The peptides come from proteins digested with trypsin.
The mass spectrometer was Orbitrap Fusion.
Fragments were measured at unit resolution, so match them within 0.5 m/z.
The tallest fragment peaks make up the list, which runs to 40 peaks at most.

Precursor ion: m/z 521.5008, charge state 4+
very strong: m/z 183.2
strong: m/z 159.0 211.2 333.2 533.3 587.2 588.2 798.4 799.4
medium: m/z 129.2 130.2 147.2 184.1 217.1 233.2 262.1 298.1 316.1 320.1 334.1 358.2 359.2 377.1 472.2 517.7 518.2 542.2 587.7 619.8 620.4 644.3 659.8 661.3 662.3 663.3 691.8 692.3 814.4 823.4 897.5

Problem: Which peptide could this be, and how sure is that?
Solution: PIFNDNGSGM[Oxidation]HVHQSIWK
Est. probability: 99%

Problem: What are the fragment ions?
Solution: {"147.2": "y1", "159.0": "immonium W", "183.2": "a2", "211.2": "b2", "333.2": "y2", "358.2": "b3", "472.2": "b4", "517.7": "y8(2+) or b14(3+)", "533.3": "y4", "587.2": "b5", "619.8": "y10(2+)", "644.3": "y5-17", "661.3": "y5", "662.3": "y5 isotope", "691.8": "y12(2+)", "798.4": "y6", "799.4": "y6 isotope", "897.5": "y7"}

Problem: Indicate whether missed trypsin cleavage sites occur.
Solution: No missed cleavages.

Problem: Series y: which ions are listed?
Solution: y1, y2, y4, y5, y6, y7, y10 and y12.

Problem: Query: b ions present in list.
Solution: b2, b3, b4 and b5.